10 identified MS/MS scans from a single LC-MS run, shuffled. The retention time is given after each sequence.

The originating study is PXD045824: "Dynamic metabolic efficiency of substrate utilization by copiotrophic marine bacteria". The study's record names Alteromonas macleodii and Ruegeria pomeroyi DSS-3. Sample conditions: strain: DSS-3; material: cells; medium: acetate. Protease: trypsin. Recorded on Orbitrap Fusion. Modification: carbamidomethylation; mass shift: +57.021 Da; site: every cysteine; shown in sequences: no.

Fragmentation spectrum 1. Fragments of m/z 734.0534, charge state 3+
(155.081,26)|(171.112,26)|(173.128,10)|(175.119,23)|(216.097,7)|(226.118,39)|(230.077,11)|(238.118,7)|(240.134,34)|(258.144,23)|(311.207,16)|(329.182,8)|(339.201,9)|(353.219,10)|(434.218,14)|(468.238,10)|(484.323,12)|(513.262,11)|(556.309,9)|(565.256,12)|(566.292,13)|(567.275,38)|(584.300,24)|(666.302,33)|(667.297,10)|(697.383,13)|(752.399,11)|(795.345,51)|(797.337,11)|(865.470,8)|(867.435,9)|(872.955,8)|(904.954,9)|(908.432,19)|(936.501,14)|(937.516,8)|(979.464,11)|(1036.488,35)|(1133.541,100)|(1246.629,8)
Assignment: VASIPSASGLALPGAIETMMQR (99%)
Peak assignments:
y1 175.119
y3 434.218
y4 565.256
y5 666.302
y6 795.345
y7 908.432
y8 979.464
y9 1036.488
y10 1133.541
y10++ 567.275
y11 1246.629
b2 171.112
b3 258.144
b3-H2O 240.134
b4-H2O 353.219
b9-H2O 752.399
b10-H2O 865.470
internal-PG 155.081
internal-ASG 216.097
internal-PGA 226.118
internal-ASGL 329.182
internal-ALPG 339.201
internal-PSASGL 513.262
Elution time: 129.7 minutes

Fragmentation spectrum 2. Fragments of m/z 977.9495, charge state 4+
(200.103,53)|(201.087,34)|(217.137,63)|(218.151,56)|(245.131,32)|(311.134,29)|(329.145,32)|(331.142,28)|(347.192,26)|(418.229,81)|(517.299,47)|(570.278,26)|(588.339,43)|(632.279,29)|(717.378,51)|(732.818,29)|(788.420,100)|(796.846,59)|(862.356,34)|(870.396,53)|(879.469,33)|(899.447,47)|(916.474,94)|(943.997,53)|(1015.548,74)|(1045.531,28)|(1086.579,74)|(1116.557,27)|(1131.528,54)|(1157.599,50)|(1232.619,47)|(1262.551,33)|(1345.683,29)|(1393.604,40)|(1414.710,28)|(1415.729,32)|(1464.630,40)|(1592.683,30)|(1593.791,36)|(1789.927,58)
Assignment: MLSEEEQRQMMAQMMAQQNQAEQAAVQAEAVAEAK (99%)
Peak assignments:
y2 218.151
y3 347.192
y4 418.229
y5 517.299
y6 588.339
y7 717.378
y8 788.420
y9 916.474
y10 1015.548
y11 1086.579
y12 1157.599
y14 1414.710
b2 245.131
b10 1262.551
b11 1393.604
b12 1464.630
b12++ 732.818
b13 1592.683
b13++ 796.846
b14++ 862.356
y9-NH3 899.447
a2 217.137
internal-AQ 200.103
internal-AE 201.087
internal-QAE-H2O 311.134
internal-QAE 329.145
internal-MAQ 331.142
Elution time: 118.9 minutes

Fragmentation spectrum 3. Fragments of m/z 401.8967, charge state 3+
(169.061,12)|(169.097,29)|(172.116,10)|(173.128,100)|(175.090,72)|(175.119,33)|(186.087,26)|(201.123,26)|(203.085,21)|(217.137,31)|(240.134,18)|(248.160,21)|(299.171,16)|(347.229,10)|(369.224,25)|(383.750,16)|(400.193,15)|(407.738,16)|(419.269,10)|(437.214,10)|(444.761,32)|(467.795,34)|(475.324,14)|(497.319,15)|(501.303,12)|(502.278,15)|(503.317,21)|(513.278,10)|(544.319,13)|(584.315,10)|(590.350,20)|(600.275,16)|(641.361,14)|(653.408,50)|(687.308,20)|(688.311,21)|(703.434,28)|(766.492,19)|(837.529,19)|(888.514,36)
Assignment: AMIGQLDKVTK (99%)
Peak assignments:
y2 248.160
y3 347.229
y4 475.324
y5 590.350
y6 703.434
y8 888.514
y8++ 444.761
y9++ 501.303
b2 203.085
y7-NH3++ 407.738
a2 175.090
internal-IGQ 299.171
Probable second peptide in the scan: SIAPAIGVKPPR, 3+, precursor 402.58. Ions: y1 175.119, b2 201.123, y3 369.224, y4 497.319, y6 653.408, y7 766.492, y8 837.529
Elution time: 62.3 minutes

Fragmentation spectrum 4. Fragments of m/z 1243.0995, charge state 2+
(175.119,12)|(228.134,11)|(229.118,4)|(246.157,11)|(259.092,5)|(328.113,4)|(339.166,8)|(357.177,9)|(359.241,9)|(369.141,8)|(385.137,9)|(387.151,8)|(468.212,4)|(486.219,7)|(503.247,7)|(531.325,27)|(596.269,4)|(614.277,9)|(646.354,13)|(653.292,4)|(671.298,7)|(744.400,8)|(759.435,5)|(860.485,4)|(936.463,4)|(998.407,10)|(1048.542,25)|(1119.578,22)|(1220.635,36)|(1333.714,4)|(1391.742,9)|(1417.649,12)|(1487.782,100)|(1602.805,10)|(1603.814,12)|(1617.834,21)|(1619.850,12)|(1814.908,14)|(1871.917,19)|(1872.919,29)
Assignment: AGVEEQGPDDPGLTAGMTLDTALAR (99%)
Peak assignments:
y1 175.119
y2 246.157
y3 359.241
y5 531.325
y6 646.354
y7 759.435
y8 860.485
y10 1048.542
y11 1119.578
y12 1220.635
y13 1333.714
y15 1487.782
y15++ 744.400
y16 1602.805
y18 1814.908
y19 1871.917
y19++ 936.463
b3 228.134
b4 357.177
b5 486.219
b6 614.277
b7 671.298
b10 998.407
b4-H2O 339.166
b5-H2O 468.212
b6-H2O 596.269
b7-H2O 653.292
internal-VE 229.118
internal-EE 259.092
internal-PDD 328.113
internal-EEQ-H2O 369.141
internal-GPDD 385.137
internal-EEQ 387.151
y16 isotope 1603.814
y19 isotope 1872.919
Elution time: 107.1 minutes

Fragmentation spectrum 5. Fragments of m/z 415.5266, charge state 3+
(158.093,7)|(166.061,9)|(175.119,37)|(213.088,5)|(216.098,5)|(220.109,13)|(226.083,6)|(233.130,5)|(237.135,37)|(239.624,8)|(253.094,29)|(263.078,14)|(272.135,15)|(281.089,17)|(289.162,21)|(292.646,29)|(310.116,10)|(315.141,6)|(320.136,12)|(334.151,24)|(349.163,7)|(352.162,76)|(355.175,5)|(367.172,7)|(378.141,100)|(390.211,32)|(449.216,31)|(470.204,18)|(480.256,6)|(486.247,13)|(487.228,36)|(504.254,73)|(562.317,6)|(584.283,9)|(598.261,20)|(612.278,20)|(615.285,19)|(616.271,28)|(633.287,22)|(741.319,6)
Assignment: VHDPYENTNR (99%)
Peak assignments:
y1 175.119
y2 289.162
y3 390.211
y4 504.254
b2 237.135
b3 352.162
b4 449.216
b5 612.278
b6 741.319
y1-NH3 158.093
y2-NH3 272.135
y4-H2O 486.247
y4-NH3 487.228
y5-H2O 615.285
y5-NH3 616.271
b3-H2O 334.151
a5 584.283
internal-DP 213.088
internal-NT 216.098
internal-HD 253.094
Elution time: 34.8 minutes

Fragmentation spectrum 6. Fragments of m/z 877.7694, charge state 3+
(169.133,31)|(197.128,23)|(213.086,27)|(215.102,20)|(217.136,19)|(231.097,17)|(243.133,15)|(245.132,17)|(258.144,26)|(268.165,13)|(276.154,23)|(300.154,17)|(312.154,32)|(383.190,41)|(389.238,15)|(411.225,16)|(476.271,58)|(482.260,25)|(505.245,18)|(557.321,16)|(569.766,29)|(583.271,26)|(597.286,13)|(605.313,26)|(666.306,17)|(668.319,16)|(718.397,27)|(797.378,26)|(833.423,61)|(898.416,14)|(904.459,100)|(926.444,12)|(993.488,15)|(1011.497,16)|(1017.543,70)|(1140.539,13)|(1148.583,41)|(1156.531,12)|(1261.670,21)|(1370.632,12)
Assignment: VDPVADAETIETELMLADLESIEK (99%)
Peak assignments:
y2 276.154
y3 389.238
y4 476.271
y5 605.313
y6 718.397
y7 833.423
y8 904.459
y9 1017.543
y10 1148.583
y11 1261.670
b2 215.102
b3 312.154
b4 411.225
b5 482.260
b6 597.286
b7 668.319
b9 898.416
b10 1011.497
b11 1140.539
b13 1370.632
y2-H2O 258.144
b10-H2O 993.488
internal-PV-CO 169.133
internal-PV 197.128
internal-DP 213.086
internal-LM-CO 217.136
internal-ET 231.097
internal-IE 243.133
internal-LM 245.132
internal-PVA 268.165
internal-LAD 300.154
internal-DPVA 383.190
internal-PVADAE 583.271
Elution time: 144.6 minutes

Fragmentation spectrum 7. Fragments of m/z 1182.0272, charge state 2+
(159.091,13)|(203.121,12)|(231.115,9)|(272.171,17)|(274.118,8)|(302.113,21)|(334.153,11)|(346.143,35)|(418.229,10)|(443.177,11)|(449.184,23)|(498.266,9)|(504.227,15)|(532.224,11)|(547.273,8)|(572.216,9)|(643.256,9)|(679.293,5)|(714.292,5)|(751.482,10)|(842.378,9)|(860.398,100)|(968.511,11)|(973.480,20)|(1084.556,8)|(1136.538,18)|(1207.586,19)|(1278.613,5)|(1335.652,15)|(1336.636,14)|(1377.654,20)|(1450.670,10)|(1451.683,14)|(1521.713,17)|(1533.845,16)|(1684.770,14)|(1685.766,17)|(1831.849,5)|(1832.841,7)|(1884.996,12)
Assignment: MVDWFYADGAAYLPSEEEAAK (99%)
Peak assignments:
y4 418.229
y5 547.273
y8 860.398
y9 973.480
y10 1136.538
y11 1207.586
y12 1278.613
y13 1335.652
y14 1450.670
y15 1521.713
y16 1684.770
y17 1831.849
b2 231.115
b3 346.143
b4 532.224
b5 679.293
y8-H2O 842.378
a2 203.121
a4 504.227
internal-DW-CO 274.118
internal-DW 302.113
internal-WF 334.153
internal-PSEE 443.177
internal-DWF 449.184
internal-PSEEE 572.216
internal-PSEEEA 643.256
imm. W 159.091
y14 isotope 1451.683
y16 isotope 1685.766
y17 isotope 1832.841
Elution time: 121.0 minutes

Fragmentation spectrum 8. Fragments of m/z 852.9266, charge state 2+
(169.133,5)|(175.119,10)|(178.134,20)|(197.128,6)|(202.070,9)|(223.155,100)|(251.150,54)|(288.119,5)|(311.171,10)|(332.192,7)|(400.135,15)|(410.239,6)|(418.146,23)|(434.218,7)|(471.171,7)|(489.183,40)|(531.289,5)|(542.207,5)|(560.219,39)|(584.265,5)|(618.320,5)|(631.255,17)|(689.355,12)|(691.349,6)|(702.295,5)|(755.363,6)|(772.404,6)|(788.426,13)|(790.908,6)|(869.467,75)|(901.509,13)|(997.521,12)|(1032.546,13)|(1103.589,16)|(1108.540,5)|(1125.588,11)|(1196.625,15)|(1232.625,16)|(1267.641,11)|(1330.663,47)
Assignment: GTGEKEAMLVASGEIGR (90%)
Peak assignments:
y1 175.119
y5 531.289
y6 618.320
y7 689.355
y8 788.426
y9 901.509
y10 1032.546
y11 1103.589
y12 1232.625
b6-H2O 584.265
Elution time: 75.4 minutes

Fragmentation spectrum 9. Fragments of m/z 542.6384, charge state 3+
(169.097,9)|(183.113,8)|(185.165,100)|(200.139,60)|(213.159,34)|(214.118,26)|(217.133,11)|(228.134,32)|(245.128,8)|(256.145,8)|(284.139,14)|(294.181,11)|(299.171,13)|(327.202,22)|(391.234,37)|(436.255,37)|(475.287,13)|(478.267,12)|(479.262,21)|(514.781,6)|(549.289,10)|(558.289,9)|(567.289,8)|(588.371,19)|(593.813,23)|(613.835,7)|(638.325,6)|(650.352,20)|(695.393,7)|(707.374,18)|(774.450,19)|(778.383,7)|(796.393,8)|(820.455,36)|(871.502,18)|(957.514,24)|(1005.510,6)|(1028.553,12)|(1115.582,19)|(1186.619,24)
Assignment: IVNIASAHGLTASPFK (99%)
Peak assignments:
y2 294.181
y3 391.234
y4 478.267
y6 650.352
y8 820.455
y9 957.514
y9++ 479.262
y10 1028.553
y10++ 514.781
y11 1115.582
y12 1186.619
y12++ 593.813
y14++ 707.374
b2 213.159
b3 327.202
y11-H2O++ 549.289
a2 185.165
internal-NI-CO 200.139
internal-PF-CO 217.133
internal-NI 228.134
internal-PF 245.128
internal-NIA 299.171
Probable second peptide in the scan: AAAPWISQIK, 2+, precursor 542.81. Ions: b3 214.118, y4 475.287, y5 588.371, y6 774.450, y7 871.502
Elution time: 86.1 minutes

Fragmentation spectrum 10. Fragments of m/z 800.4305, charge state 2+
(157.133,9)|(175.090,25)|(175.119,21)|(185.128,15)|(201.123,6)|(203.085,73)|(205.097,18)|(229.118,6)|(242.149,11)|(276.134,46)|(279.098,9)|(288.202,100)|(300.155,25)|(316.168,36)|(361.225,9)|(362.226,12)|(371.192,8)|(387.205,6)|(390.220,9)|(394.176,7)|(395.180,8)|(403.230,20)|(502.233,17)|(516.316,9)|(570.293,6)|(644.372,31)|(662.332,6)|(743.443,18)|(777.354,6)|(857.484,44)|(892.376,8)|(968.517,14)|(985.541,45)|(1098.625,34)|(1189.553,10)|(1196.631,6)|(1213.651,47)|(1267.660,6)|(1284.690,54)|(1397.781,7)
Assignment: MAIADLQNVQIDLR (99%)
Peak assignments:
y1 175.119
y2 288.202
y3 403.230
y4 516.316
y5 644.372
y6 743.443
y7 857.484
y8 985.541
y9 1098.625
y10 1213.651
y11 1284.690
y12 1397.781
b2 203.085
b3 316.168
b4 387.205
b5 502.233
y8-NH3 968.517
y10-NH3 1196.631
y11-NH3 1267.660
a2 175.090
internal-AI-CO 157.133
internal-AI 185.128
internal-DL-CO 201.123
internal-DL 229.118
internal-LQ 242.149
internal-IAD 300.155
internal-AIAD 371.192
Probable second peptide in the scan: VGYVDGEYVLNPTVDDMQDLR, 3+, precursor 800.04. Ions: y5 662.332, y6 777.354, y7 892.376, y10 1189.553
Elution time: 110.8 minutes